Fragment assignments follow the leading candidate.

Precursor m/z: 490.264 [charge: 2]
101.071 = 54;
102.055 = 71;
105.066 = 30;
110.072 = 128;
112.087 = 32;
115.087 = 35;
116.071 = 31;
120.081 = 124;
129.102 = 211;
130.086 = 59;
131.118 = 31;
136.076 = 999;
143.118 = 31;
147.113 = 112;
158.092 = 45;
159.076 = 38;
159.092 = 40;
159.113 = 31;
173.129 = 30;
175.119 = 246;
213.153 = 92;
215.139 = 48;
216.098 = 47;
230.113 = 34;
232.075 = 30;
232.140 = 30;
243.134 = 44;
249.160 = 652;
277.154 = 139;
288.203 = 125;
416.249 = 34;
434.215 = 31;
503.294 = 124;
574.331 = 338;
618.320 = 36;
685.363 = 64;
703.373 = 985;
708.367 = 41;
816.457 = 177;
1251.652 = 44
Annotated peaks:
Q immonium 101.071
E immonium 102.055
R-NH3 immonium 112.087
Y immonium 136.076
y_1-NH3 158.092
internal AS 159.076
y_1 175.119
internal LE-CO 215.139
internal SQ 216.098
internal LE 243.134
a_2 249.160
b_2 277.154
y_2 288.203
y_4 503.294
y_5 574.331
y_6-H2O 685.363
y_6 703.373
y_7 816.457
Proposed sequence: YLEASQIR
Est. probability: 0.99
PTMs: none; Chemical formula: C43H70N12O14; Matched intensity: 77%; Bonds covered: 6 of 7; Observed mass: 978.513 Da; Order not fixed by the main ion series: S5-Q6

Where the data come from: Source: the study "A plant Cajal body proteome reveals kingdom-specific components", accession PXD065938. Species sampled: Nicotiana benthamiana. Sample conditions: material: leaf; extract: streptavidin-enriched biotinylated proteins; treatment: biotin labelling; method: Q Exactive HF, top7; pooled peak list. Proteolysis was carried out with trypsin. These are deconvoluted peaks, so an ion of higher charge, the precursor included, can appear at its 1+ m/z.